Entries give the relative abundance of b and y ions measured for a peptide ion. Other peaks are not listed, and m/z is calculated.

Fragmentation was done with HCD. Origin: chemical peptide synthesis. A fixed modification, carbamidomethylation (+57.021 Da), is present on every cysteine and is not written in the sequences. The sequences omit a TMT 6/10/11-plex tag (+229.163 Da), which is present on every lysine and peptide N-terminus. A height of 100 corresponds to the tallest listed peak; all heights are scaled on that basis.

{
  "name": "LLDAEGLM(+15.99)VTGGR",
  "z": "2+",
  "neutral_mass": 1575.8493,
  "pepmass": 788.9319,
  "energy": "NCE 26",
  "peaks": [[175.119,11,"y1"],[289.162,6,"y3"],[343.254,39,"b1"],[390.210,6,"y4"],[456.338,28,"b2"],[489.278,6,"y5"],[571.365,100,"b3"],[642.402,11,"b4"],[771.445,39,"b5"],[806.419,22,"y8"],[828.466,6,"b6"],[935.461,6,"y9"],[941.551,11,"b7"],[1006.499,72,"y10"],[1088.586,11,"b8"],[1121.526,17,"y11"],[1187.654,11,"b9"],[1234.610,28,"y12"],[1402.745,6,"b12"]]
}

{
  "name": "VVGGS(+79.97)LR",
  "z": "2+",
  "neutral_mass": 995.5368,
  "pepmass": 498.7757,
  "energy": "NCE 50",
  "peaks": [[175.119,100,"y1"],[288.203,21,"y2"],[329.239,72,"b1"],[428.307,31,"b2"],[485.328,34,"b3"],[542.350,24,"b4"]]
}

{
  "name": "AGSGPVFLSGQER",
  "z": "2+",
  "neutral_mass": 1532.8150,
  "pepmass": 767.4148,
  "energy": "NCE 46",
  "peaks": [[175.119,69,"y1"],[301.207,34,"b1"],[304.162,8,"y2"],[358.229,26,"b2"],[432.220,4,"y3"],[445.261,32,"b3"],[489.242,13,"y4"],[502.282,100,"b4"],[576.274,12,"y5"],[599.335,14,"b5"],[689.358,8,"y6"],[698.403,56,"b6"],[836.426,6,"y7"],[845.472,19,"b7"],[935.495,2,"y8"],[958.556,2,"b8"],[1032.547,4,"y9"],[1045.588,1,"b9"],[1089.569,3,"y10"],[1176.601,1,"y11"],[1233.622,3,"y12"]]
}

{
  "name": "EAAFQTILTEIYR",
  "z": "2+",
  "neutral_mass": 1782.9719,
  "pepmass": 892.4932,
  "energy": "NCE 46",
  "peaks": [[175.119,73,"y1"],[338.182,19,"y2"],[359.213,100,"b1"],[430.250,81,"b2"],[451.266,29,"y3"],[501.287,97,"b3"],[580.309,6,"y4"],[648.355,57,"b4"],[681.357,7,"y5"],[776.414,36,"b5"],[794.441,7,"y6"],[877.462,27,"b6"],[907.525,5,"y7"],[990.546,8,"b7"],[1008.572,4,"y8"],[1103.630,2,"b8"],[1136.631,3,"y9"],[1283.699,2,"y10"],[1354.737,2,"y11"],[1425.774,2,"y12"]]
}

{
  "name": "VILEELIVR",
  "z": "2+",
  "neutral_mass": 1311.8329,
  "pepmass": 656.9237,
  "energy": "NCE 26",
  "peaks": [[175.119,100,"y1"],[274.187,8,"y2"],[329.239,94,"b1"],[387.271,6,"y3"],[442.323,43,"b2"],[500.355,77,"y4"],[555.407,20,"b3"],[629.398,54,"y5"],[684.449,51,"b4"],[758.441,21,"y6"],[813.492,86,"b5"],[871.525,42,"y7"],[926.576,51,"b6"],[984.609,89,"y8"],[1039.660,51,"b7"],[1138.729,44,"b8"]]
}

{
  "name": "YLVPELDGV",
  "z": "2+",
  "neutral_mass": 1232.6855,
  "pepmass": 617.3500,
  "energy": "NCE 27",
  "peaks": [[118.086,3,"y1"],[175.108,15,"y2"],[290.135,12,"y3"],[393.234,4,"b1"],[403.219,4,"y4"],[506.318,13,"b2"],[605.386,100,"b3"],[629.314,18,"y6"],[831.481,40,"b5"],[944.565,14,"b6"],[1059.592,14,"b7"],[1116.614,4,"b8"]]
}

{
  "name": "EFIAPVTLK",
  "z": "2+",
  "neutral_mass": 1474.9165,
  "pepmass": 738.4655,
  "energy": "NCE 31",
  "peaks": [[359.213,33,"b1"],[376.276,28,"y1"],[393.768,2,"y5^2+"],[489.360,11,"y2"],[506.281,39,"b2"],[590.407,19,"y3"],[619.365,59,"b3"],[689.476,3,"y4"],[690.402,88,"b4"],[786.529,100,"y5"],[857.566,55,"y6"],[886.524,9,"b6"],[970.650,18,"y7"],[987.571,7,"b7"],[1100.655,8,"b8"],[1117.718,20,"y8"]]
}

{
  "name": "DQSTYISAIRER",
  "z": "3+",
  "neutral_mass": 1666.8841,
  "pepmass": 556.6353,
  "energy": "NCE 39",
  "peaks": [[175.119,75,"y1"],[304.162,16,"y2"],[322.696,7,"y5^2+"],[345.197,36,"b1"],[366.212,11,"y6^2+"],[422.754,12,"y7^2+"],[460.263,5,"y3"],[473.256,36,"b2"],[504.285,13,"y8^2+"],[554.809,8,"y9^2+"],[560.288,49,"b3"],[573.347,5,"y4"],[598.325,11,"y10^2+"],[644.384,10,"y5"],[661.335,100,"b4"],[662.354,63,"y11^2+"],[682.872,10,"b10^2+"],[731.416,38,"y6"],[747.393,12,"b11^2+"],[824.399,62,"b5"],[844.500,14,"y7"],[937.483,10,"b6"],[1007.563,11,"y8"],[1108.611,5,"y9"]]
}

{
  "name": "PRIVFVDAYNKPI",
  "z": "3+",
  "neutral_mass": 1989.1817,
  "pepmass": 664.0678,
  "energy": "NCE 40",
  "peaks": [[229.155,43,"y2"],[242.166,7,"b2^2+"],[298.708,2,"b3^2+"],[348.242,9,"b4^2+"],[421.776,18,"b5^2+"],[471.310,7,"b6^2+"],[483.324,3,"b2"],[528.824,100,"b7^2+"],[564.342,25,"b8^2+"],[586.413,12,"y3"],[596.408,3,"b3"],[645.874,4,"b9^2+"],[695.477,4,"b4"],[700.456,13,"y4"],[702.896,7,"b10^2+"],[842.545,9,"b5"],[863.519,5,"y5"],[934.556,6,"y6"],[1056.640,29,"b7"],[1127.677,10,"b8"]]
}

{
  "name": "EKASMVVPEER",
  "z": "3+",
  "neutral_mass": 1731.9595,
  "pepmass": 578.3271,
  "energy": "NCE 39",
  "peaks": [[175.119,58,"y1"],[265.632,3,"y4^2+"],[304.162,88,"y2"],[358.739,9,"b2^2+"],[359.213,9,"b1"],[394.258,9,"b3^2+"],[433.204,1,"y3"],[437.774,29,"b4^2+"],[503.294,70,"b5^2+"],[530.257,27,"y4"],[552.828,100,"b6^2+"],[602.362,62,"b7^2+"],[629.325,9,"y5"],[650.889,1,"b8^2+"],[687.884,8,"y10^2+"],[715.410,11,"b9^2+"],[728.394,6,"y6"],[779.931,5,"b10^2+"],[859.434,4,"y7"],[874.540,2,"b4"],[946.466,5,"y8"],[1005.580,3,"b5"],[1017.503,4,"y9"],[1104.649,4,"b6"],[1203.717,2,"b7"]]
}

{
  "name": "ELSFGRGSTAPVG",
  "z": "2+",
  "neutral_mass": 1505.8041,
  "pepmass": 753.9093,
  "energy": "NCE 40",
  "peaks": [[175.108,16,"y2"],[272.160,96,"y3"],[343.198,8,"y4"],[359.213,100,"b1"],[460.264,13,"b6^2+"],[472.297,38,"b2"],[488.774,5,"b7^2+"],[532.290,5,"b8^2+"],[559.329,46,"b3"],[582.814,27,"b9^2+"],[618.333,23,"b10^2+"],[666.859,18,"b11^2+"],[706.397,27,"b4"],[716.393,4,"b12^2+"],[744.400,4,"y8"],[763.419,20,"b5"],[801.421,8,"y9"],[919.520,2,"b6"],[948.490,9,"y10"],[1035.522,20,"y11"],[1063.573,2,"b8"],[1148.606,33,"y12"],[1164.621,5,"b9"],[1235.658,5,"b10"]]
}